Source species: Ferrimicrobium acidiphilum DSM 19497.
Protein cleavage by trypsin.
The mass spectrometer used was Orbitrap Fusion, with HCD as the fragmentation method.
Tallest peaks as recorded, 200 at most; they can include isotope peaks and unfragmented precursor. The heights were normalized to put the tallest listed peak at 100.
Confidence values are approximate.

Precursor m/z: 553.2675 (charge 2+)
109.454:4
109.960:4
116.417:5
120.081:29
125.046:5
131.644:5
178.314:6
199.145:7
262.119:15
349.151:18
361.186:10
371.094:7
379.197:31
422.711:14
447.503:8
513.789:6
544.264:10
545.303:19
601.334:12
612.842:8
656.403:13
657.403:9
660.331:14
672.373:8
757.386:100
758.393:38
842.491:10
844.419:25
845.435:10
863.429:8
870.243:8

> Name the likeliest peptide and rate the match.
GGFSPDALADR, probability 0.99

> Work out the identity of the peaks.
imm F: 120.081
b_3: 262.119
b_4: 349.151
y_3: 361.186
y_7(2+): 379.197
y_8(2+): 422.711
parent-18(2+): 544.264
y_5: 545.303
y_6: 660.331
y_7: 757.386
y_7 M+1: 758.393
y_8: 844.419